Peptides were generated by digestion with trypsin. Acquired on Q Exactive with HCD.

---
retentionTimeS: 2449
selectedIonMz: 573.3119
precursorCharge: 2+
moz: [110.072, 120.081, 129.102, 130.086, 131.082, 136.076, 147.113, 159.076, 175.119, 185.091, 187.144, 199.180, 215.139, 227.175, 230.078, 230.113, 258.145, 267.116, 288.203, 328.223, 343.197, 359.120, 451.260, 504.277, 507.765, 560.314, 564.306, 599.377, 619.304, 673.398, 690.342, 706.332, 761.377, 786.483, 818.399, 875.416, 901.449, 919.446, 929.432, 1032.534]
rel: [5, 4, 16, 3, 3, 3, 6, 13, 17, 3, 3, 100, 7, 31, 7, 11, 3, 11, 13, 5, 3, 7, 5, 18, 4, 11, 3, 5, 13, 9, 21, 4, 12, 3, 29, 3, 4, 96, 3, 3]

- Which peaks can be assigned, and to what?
  175.119: y1 | 288.203: y2 | 504.277: y4 | 619.304: y5 | 690.342: y6 | 761.377: y7 | 818.399: y8 | 919.446: y9 | 1032.534: y10 | 227.175: b2 | 328.223: b3 | 507.765: y10-H2O²⁺ | 199.180: a2 | 564.306: p-H2O²⁺ | 131.082: internal-TG-CO | 159.076: internal-TG | 187.144: internal-IT-CO | 215.139: internal-IT | 230.113: internal-TGA | 343.197: internal-ITGA

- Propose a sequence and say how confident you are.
  LITGAADSELR 99%

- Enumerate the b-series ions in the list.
  b2 and b3.